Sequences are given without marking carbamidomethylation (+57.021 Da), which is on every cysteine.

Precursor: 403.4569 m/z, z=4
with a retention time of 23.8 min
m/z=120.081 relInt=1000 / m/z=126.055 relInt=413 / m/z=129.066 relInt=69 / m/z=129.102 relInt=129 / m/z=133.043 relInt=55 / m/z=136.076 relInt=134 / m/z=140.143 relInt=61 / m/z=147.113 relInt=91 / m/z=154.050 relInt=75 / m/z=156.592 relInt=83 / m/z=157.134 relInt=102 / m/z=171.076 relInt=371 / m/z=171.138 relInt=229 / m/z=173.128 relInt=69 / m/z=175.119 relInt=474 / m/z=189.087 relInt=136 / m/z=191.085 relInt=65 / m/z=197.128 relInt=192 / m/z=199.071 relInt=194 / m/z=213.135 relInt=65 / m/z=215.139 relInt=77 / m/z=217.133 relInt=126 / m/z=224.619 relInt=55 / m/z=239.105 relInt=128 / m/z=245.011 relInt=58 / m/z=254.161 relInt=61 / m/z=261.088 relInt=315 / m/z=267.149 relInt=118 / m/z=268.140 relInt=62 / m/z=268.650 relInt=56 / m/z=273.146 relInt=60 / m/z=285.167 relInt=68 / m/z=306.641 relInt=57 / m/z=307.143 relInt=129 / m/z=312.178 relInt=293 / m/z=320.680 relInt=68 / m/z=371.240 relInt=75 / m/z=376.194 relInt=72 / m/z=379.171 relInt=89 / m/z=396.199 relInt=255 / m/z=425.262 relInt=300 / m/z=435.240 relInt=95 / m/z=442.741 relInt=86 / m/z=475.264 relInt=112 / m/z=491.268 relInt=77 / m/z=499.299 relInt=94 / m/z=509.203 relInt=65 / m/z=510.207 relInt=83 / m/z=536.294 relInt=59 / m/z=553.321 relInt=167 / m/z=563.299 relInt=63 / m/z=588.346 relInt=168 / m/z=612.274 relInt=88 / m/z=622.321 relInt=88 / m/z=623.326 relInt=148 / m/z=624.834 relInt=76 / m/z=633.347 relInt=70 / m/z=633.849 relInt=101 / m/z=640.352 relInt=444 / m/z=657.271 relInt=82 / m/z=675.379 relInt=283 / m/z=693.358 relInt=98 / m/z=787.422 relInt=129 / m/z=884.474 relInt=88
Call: ESEQRPPFSQLHR
Chance of being right: 99%
Calculated monoisotopic mass: 1609.7961 Da
Precursor mass error: +1.5 ppm
Matched intensity: 47%
Backbone bonds with an ion: 9 of 12
Identified fragments: 120.081 is imm(F) | 156.592 is y2(2+) | 175.119 is y1 | 189.087 is a2 | 199.071 is b2-H2O | 213.135 is y3(2+) | 254.161 is int RP | 268.650 is y4-NH3(2+) | 285.167 is int QR | 306.641 is b5-H2O(2+) | 312.178 is y2 | 320.680 is y5(2+) | 425.262 is y3 | 442.741 is y7(2+) | 491.268 is y8(2+) | 536.294 is y4-NH3 | 553.321 is y4 | 612.274 is b5-H2O | 623.326 is y5-NH3 | 624.834 is y10-NH3(2+) | 633.347 is y10(2+) | 633.849 is y10(2+) 13C | 640.352 is y5 | 787.422 is y6 | 884.474 is y7

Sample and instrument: The sample derives from Homo sapiens. Conditions of this sample: strain: SMS-CTR; material: rhabdomyosarcoma cell line; genotype: HRAS Q61K mutant; extract: multiplexed kinase inhibitor bead enrichment. Proteins were digested with trypsin. Instrument = Q Exactive HF; fragmentation = HCD.